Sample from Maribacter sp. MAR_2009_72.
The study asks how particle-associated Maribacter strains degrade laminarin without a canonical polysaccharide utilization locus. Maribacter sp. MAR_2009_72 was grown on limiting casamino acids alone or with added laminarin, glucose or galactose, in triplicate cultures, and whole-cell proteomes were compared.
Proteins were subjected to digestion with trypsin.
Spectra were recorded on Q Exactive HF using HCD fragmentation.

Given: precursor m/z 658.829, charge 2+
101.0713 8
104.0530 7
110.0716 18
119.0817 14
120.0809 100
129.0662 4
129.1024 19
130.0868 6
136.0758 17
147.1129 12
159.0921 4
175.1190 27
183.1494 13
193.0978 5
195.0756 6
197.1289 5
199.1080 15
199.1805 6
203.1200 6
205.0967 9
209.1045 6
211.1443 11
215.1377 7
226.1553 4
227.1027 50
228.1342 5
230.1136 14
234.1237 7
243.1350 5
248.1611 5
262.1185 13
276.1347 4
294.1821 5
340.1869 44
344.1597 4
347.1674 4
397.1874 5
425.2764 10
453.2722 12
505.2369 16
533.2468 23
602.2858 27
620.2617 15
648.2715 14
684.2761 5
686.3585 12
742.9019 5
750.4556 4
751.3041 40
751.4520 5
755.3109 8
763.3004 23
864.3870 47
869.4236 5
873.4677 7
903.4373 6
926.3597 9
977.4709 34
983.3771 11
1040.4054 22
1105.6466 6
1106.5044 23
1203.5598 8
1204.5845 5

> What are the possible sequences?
{"IPEILMDNTDR": "99%"}

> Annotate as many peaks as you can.
104.0530 -> Imm-M | 175.1190 -> y1 | 183.1494 -> a2 | 211.1443 -> b2 | 340.1869 -> b3 | 425.2764 -> a4 | 453.2722 -> b4 | 505.2369 -> y4 | 602.2858 -> y10++ | 620.2617 -> y5 | 751.3041 -> y6 | 864.3870 -> y7 | 977.4709 -> y8 | 1106.5044 -> y9 | 1203.5598 -> y10

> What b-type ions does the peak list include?
b2, b3 and b4.

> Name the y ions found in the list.
y1, y4, y5, y6, y7, y8, y9 and y10.

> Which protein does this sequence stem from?
Glutamine synthetase (SAMN05192545_2333, A0ABY0UMA8, Maribacter dokdonensis), residues 447 to 457 (other genes whose proteins hold it: 1).